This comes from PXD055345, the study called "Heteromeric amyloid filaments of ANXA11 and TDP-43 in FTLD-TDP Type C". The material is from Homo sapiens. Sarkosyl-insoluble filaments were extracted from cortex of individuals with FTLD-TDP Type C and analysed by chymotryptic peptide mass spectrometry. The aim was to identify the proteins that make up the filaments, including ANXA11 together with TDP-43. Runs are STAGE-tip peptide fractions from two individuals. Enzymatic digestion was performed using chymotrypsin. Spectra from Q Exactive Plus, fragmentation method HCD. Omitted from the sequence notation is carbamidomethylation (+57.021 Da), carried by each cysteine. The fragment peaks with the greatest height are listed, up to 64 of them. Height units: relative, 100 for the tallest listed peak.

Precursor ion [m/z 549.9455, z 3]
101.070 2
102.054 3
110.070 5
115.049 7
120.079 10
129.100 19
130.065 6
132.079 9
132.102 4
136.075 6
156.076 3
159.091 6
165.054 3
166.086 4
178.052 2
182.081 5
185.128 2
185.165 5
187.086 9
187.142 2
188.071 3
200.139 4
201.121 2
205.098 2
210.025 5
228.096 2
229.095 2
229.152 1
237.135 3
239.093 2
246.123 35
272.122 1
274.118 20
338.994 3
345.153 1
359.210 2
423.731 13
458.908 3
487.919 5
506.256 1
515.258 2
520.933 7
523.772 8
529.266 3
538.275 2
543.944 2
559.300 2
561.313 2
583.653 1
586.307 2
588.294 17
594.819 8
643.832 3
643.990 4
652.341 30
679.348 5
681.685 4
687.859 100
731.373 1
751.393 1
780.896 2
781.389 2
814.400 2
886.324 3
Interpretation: SWAKEAEERSRLW
Est. probability: 0.99
Chemical formula: C73H110N22O22
Matched intensity: 63%
Bonds covered: 9 of 12
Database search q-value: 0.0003
Protein: Probable D-lactate dehydrogenase, mitochondrial (LDHD, Q86WU2)
Location: 355-367
Observed mass: 1646.815 Da
Fragment annotation:
- 205.098: y1
- 561.313: y4
- 359.210: y5++
- 423.731: y6++
- 523.772: y8++
- 588.294: y9++
- 652.341: y10++
- 687.859: y11++
- 458.908: y11+++
- 780.896: y12++
- 520.933: y12+++
- 274.118: b2
- 345.153: b3
- 187.086: y1-H2O
- 515.258: y8-NH3++
- 643.832: y10-NH3++
- 679.348: y11-NH3++
- 246.123: a2
- 543.944: precursor-H2O+++
- 200.139: internal AK
- 102.054: imm E
- 159.091: imm W